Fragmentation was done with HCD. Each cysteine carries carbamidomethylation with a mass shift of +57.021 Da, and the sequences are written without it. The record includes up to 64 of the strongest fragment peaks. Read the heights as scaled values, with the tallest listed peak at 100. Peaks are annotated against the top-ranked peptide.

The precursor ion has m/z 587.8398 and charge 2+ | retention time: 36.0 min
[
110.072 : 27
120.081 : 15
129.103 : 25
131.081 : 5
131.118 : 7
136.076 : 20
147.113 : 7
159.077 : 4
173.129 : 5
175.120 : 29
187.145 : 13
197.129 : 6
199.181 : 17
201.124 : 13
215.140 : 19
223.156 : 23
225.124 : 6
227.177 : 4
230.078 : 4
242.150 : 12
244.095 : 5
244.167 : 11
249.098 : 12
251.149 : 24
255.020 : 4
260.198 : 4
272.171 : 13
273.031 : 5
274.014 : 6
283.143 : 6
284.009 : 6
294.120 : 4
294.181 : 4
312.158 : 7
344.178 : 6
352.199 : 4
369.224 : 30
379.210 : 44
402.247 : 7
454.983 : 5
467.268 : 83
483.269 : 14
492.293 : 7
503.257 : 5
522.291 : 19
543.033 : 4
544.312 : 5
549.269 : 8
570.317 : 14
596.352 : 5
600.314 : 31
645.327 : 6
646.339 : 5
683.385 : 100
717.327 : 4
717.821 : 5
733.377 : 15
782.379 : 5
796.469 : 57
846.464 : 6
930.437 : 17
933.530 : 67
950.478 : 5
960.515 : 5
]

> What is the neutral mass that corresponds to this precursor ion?
1173.665 Da = 2 × (m/z − 1.00728).

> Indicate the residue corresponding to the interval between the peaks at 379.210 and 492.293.
Difference 113.083, in line with leucine or isoleucine (L/I) (residue mass 113.084).

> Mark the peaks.
175.120: y1 +R
272.171: y2 +P
369.224: y3 +P
483.269: y4 +N
596.352: y5 +L
683.385: y6 +S
796.469: y7 +I
933.530: y8 +H
467.268: y8 2+
242.150: b2 +IQ
379.210: b3 +H
492.293: b4 +I
352.199: y3-NH3
522.291: y9-H2O 2+
225.124: b2-NH3
173.129: internal IS-CO
201.124: internal IS
223.156: internal HI-CO
251.149: internal HI
110.072: imm H

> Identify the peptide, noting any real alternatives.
{"IQHISLNPPR": "99%"}

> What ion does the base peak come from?
The peak at m/z 683.385 comes from y6, that is, the last 6 residues (SLNPPR), charge 1+.

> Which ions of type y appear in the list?
y1, y2, y3, y4, y5, y6, y7 and y8.

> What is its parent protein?
Eosinophil cationic protein (RNASE3, P12724), residues 40 to 49.